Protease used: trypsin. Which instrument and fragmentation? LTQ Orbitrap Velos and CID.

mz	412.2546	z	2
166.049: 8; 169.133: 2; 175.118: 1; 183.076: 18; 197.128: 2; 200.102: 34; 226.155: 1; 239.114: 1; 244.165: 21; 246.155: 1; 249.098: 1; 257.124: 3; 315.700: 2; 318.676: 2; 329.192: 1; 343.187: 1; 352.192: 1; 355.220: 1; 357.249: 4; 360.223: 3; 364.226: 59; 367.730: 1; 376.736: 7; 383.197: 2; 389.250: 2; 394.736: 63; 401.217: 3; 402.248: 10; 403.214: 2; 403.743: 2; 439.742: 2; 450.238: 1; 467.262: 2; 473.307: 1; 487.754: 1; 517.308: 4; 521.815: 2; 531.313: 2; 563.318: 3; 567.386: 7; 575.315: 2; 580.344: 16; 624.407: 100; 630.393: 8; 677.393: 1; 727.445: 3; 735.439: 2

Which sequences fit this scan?
1. AQGPLLPK, probability 99%

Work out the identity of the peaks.
183.076: b2-NH3
200.102: b2
226.155: y2-H2O
239.114: b3-H2O
244.165: y2
257.124: b3
357.249: y3
376.736: y7 2+
403.743: precursor-NH3 2+
450.238: b5-NH3
467.262: b5
563.318: b6-NH3
567.386: y5
580.344: b6
624.407: y6
677.393: b7
735.439: y7-NH3

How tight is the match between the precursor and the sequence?
The error is -2.1 ppm, given a calculated m/z of 412.2554.

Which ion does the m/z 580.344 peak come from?
The identity of the m/z 580.344 peak is b6: the first 6 residues (AQGPLL), charge 1+.

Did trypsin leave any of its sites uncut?
Count: 0.

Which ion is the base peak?
m/z 624.407 is labelled y6, which refers to the last 6 residues (GPLLPK), charge 1+.